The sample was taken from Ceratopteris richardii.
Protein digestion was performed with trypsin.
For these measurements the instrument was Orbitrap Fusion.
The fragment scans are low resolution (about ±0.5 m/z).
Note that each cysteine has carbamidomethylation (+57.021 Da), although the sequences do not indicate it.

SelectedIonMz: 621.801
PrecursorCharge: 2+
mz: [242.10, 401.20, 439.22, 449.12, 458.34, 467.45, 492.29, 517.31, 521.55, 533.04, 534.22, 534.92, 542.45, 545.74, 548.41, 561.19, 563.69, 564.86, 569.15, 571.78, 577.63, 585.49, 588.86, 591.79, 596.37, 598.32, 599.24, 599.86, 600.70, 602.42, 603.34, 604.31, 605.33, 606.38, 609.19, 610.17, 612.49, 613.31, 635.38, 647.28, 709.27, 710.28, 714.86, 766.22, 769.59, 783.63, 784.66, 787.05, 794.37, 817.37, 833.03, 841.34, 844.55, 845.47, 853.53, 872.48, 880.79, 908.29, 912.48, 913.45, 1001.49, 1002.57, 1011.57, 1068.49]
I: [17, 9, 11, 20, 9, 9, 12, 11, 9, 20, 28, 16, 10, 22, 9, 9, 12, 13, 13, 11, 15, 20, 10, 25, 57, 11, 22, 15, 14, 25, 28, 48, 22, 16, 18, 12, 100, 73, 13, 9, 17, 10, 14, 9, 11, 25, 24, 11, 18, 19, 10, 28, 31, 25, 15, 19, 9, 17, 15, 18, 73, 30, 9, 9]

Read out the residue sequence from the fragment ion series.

Precursor m/z = 621.801, charge = 2+, neutral mass = 1241.587 Da.

y ions: C-terminus first, starting mass water plus a proton (19.018):
y(n) 449.12: +430.10 = residues not identified by this step
y(n) 596.37: +147.25 = F
y(n) 709.27: +112.90 = L/I
y(n) 872.48: +163.21 = Y
y(n) 1001.49: +129.01 = E
Remainder from the last y ion to MH+: 241.10 = a gap that may be K/Q + L/I (this step gives no order)

Starting from a proton (1.007), the b series reads from the N-terminus:
b2 242.10: +241.09 = a gap that may be K/Q + L/I (this step gives no order)
b4 534.22: +292.12 = a gap that may be E + Y (this step gives no order)
b5 647.28: +113.06 = L/I
b6 794.37: +147.09 = F
b8 1011.57: +217.20 = a gap that may be C(+57.02) + G (this step gives no order)
b9 1068.49: +56.92 = G
From the final b ion to the full peptide (MH+, water subtracted): 156.09 = R

So far the sequence reads (241.09 Da)EYLF(217.20 Da)GR, with masses in place of the unread parts. Read L as L or I.

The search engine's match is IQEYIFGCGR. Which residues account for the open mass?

241.09 Da is IQ, whose residues add up to 241.143.
217.20 Da is GC(cam), whose residues add up to 217.052.
The peptide's calculated mass is 1241.586 Da.

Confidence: 99%
Assigned peaks:
449.12 → y4
596.37 → y5
709.27 → y6
872.48 → y7
1001.49 → y8
242.10 → b2
534.22 → b4
647.28 → b5
794.37 → b6
1011.57 → b8
1068.49 → b9
517.31 → b4-NH3
612.49 → precursor-H2O^2+
710.28 → y6 M+1
1002.57 → y8 M+1